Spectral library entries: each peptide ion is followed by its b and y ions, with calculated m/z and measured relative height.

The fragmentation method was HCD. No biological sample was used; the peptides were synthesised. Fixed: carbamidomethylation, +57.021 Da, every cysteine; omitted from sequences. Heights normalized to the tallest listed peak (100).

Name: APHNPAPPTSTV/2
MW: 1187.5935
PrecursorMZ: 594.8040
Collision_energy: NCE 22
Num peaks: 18
118.086 2 y1
219.134 25 y2
306.166 12 y3
343.174 1 b7²⁺
391.701 2 b8²⁺
420.199 19 b4
485.741 15 b10²⁺
504.266 11 y5
517.252 2 b5
536.265 65 b11²⁺
588.289 93 b6
601.319 100 y6
685.342 8 b7
769.409 5 y8
782.394 1 b8
883.442 16 b9
970.474 17 b10
1071.522 4 b11

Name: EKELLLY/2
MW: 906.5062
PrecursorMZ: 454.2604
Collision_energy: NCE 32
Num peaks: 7
182.081 100 y1
258.145 12 b2
295.165 14 y2
387.187 6 b3
500.271 10 b4
613.356 19 b5
726.440 6 b6

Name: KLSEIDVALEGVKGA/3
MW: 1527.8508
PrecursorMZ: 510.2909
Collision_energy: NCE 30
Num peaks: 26
147.076 10 y2
242.186 2 b2
275.171 55 y3
280.656 2 y6²⁺
329.218 2 b3
337.198 22 y7²⁺
343.690 8 b6²⁺
372.716 4 y8²⁺
374.240 10 y4
393.224 11 b7²⁺
422.250 2 y9²⁺
428.742 11 b8²⁺
431.261 99 y5
458.261 9 b4
485.284 2 b9²⁺
560.304 100 y6
571.345 11 b5
673.388 56 y7
686.372 79 b6
744.425 21 y8
785.440 68 b7
843.493 2 y9
856.477 95 b8
969.562 17 b9
1155.626 1 b11
1254.694 1 b12